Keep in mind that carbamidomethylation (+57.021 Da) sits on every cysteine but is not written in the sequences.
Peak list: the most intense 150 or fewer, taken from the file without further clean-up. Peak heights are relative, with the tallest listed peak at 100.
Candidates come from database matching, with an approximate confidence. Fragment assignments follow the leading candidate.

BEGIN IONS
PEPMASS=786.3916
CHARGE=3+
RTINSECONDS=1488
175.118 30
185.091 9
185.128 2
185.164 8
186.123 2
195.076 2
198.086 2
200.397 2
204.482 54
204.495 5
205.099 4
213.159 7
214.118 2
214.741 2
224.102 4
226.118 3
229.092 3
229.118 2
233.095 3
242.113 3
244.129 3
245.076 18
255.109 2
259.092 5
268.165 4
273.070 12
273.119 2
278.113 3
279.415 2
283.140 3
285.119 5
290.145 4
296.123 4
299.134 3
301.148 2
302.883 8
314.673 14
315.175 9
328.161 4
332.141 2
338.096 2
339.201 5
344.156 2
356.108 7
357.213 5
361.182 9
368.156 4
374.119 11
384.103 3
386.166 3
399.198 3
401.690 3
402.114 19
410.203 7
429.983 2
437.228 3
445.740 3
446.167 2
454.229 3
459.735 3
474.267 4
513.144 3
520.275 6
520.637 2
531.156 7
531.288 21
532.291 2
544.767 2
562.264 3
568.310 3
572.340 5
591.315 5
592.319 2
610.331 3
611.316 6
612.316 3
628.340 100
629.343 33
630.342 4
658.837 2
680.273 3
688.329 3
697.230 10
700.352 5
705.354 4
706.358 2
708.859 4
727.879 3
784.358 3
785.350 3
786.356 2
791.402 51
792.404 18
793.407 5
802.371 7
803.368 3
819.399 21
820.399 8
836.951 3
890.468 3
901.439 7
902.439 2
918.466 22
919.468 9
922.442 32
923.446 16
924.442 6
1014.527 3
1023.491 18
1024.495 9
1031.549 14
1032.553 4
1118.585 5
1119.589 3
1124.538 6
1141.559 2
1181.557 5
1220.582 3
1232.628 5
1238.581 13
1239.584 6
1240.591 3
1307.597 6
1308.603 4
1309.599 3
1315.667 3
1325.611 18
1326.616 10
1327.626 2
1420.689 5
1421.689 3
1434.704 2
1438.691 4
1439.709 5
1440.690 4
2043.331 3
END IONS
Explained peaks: y1+ (175.118) | y2+ (290.145) | y3+ (361.182) | y4+ (474.267) | y5+ (531.288) | y6+ (628.340) | y6++ (314.673) | y7+ (791.402) | y8+ (922.442) | y9+ (1023.491) | y10+ (1124.538) | y11+ (1181.557) | y12+ (1238.581) | y13+ (1325.611) | y14+ (1438.691) | b2+ (244.129) | b3+ (357.213) | b4+ (520.275) | b5+ (591.315) | b6+ (705.354) | b7+ (819.399) | b7++ (410.203) | b8+ (918.466) | b8++ (459.735) | b9+ (1031.549) | b10+ (1118.585) | b12+ (1232.628) | y2-NH3+ (273.119) | y3-NH3+ (344.156) | y6-H2O+ (610.331) | y6-NH3+ (611.316) | y13-H2O+ (1307.597) | y14-H2O+ (1420.689) | b2-H2O+ (226.118) | b3-H2O+ (339.201) | b6-NH3+ (688.329) | b7-NH3+ (802.371) | b7-NH3++ (401.690) | b8-NH3+ (901.439) | b9-NH3+ (1014.527) | b13-H2O+ (1315.667) | b14-H2O++ (708.859) | a8+ (890.468) | internal IA (185.128) | internal VL-CO (185.164) | internal NV-CO (186.123) | internal TM-CO (205.099) | internal VL (213.159) | internal NV (214.118) | internal NN (229.092) | internal DL (229.118) | internal TM (233.095) | internal PGI (268.165) | internal NNV (328.161) | internal ANNV (399.198) | internal PGIAD (454.229) | y6++ 13C (315.175) | y5+ 13C (532.291) | b5+ 13C (592.319) | y6-NH3+ 13C (612.316) | y6+ 13C (629.343) | y6+ 13C2 (630.342) | b6+ 13C (706.358) | y7+ 13C (792.404) | y7+ 13C2 (793.407) | b7-NH3+ 13C (803.368) | b7+ 13C (820.399) | b8-NH3+ 13C (902.439) | b8+ 13C (919.468) | y8+ 13C (923.446) | y8+ 13C2 (924.442) | y9+ 13C (1024.495) | b9+ 13C (1032.553) | b10+ 13C (1119.589) | y12+ 13C (1239.584) | y12+ 13C2 (1240.591) | y13-H2O+ 13C (1308.603) | y13-H2O+ 13C2 (1309.599) | y13+ 13C (1326.616) | y13+ 13C2 (1327.626) | y14-H2O+ 13C (1421.689)
Likeliest peptide: KDLYANNVLSGGTTMYPGIADR with an M+1 precursor - fairly high
Modified residues: none; Elemental formula: C102H162N28O34S; Calculated mass: 2355.1529 Da; Explained intensity: 71%; Cleavages seen: 20 of 21

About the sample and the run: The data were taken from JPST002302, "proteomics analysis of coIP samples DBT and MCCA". Taxon: Mus musculus. Experimental condition: genotype: wild type; treatment: IgG control pull-down. Enzymatic digestion was performed using trypsin. For these measurements the instrument was Q Exactive and fragmentation was done by HCD.